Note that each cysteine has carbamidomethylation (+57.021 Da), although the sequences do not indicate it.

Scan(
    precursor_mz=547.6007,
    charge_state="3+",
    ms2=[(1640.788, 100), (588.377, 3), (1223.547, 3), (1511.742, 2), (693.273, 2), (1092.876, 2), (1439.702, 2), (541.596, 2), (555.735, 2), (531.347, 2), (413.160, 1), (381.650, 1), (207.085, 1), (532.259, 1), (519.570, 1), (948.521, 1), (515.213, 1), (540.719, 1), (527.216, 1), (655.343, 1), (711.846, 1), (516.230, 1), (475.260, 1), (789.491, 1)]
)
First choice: MAEHSHCSLGIK(lac)AK
Chance of being right: 0.35
Alternative assignments: other - 0.65
Fragment annotation:
1640.788	precursor+
588.377	y5+
1223.547	b11+
693.273	b6+
541.596	precursor-H2O+++
555.735	b10++
531.347	y4+
948.521	y8+
527.216	b9++
655.343	y11++

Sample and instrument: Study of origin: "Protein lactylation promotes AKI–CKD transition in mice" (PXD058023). The sample comes from Mus musculus. Experimental condition: material: kidney. The digest was prepared with trypsin. Data were collected on timsTOF Pro. The software merged each recognised isotope cluster into one peak at charge 1.